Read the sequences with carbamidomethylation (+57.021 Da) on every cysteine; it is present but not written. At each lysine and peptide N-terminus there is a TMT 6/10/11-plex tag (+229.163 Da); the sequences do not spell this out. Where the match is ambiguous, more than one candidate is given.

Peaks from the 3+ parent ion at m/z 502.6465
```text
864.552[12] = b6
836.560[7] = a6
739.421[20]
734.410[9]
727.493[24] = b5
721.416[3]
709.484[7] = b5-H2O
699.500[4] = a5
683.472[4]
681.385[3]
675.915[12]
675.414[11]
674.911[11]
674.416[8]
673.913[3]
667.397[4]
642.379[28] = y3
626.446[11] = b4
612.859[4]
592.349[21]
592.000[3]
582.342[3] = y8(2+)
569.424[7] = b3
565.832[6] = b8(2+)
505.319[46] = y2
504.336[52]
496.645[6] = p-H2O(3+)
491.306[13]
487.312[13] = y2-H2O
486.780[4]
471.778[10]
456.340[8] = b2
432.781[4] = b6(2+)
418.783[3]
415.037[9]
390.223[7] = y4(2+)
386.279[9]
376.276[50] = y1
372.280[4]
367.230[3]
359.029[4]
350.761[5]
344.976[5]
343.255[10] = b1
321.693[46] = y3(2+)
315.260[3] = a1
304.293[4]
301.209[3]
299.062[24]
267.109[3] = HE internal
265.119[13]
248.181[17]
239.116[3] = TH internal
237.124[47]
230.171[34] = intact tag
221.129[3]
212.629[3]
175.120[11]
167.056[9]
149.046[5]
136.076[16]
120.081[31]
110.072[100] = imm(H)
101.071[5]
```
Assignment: IILGTHHEK
Match probability: 0.99
Modifications: only the fixed ones
Elemental formula: C63[13C]8H118N16[15N]2O17
Mass error: +3.0 ppm
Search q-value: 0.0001
Neutral mass: 1504.918 Da
Stretches of unproven order: none

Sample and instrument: Origin (species): Rattus norvegicus. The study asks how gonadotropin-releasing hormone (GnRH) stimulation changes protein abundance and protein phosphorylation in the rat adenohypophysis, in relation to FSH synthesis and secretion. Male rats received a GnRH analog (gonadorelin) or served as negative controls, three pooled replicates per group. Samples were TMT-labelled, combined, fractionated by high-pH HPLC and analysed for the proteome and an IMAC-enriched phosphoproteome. Proteolysis was carried out with trypsin. Mass spectrometer: Q Exactive HF. Fragmentation method: HCD.